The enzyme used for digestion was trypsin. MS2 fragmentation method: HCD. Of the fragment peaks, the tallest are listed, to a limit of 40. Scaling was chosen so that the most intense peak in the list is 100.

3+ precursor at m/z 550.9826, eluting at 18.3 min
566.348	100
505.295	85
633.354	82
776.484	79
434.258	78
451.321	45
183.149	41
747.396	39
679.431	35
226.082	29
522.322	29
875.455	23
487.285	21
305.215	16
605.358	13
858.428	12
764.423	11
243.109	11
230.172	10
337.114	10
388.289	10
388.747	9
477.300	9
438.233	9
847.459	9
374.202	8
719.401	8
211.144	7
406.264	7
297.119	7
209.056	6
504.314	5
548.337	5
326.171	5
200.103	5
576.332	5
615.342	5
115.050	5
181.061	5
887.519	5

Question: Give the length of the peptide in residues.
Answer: Residue count: 9.

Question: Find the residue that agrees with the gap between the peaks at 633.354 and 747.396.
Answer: The match is asparagine (N): gap 114.042, residue mass 114.043.

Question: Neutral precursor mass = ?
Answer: A neutral mass of 1649.926 Da follows from (m/z − 1.00728) × 3.

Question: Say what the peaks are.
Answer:
y1 451.321
y2 566.348
y3 679.431
y4 776.484
y4^2 388.747
b1 434.258
b2 505.295
b3 633.354
b4 747.396
b5 875.455
y2-18 548.337
y5-17 887.519
b2-18 487.285
b3-18 615.342
b5-17 858.428
a1 406.264
a2 477.300
a3 605.358
a4 719.401
a5 847.459
internal PI-28 183.149
internal AQ 200.103
internal PI 211.144
internal QN 243.109
internal PID 326.171
intact tag 305.215

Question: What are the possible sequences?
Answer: (+304.21)-EAQNQPIDK(+304.21)
ID confidence: 99%

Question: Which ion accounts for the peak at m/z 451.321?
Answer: m/z 451.321 represents y1, namely the last residue (K), charge 1+.

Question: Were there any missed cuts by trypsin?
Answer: Missed sites: 0.

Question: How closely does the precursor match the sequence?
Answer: Referenced to the computed m/z of 550.9817, the error is +1.6 ppm.

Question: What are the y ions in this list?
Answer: y1, y2, y3 and y4.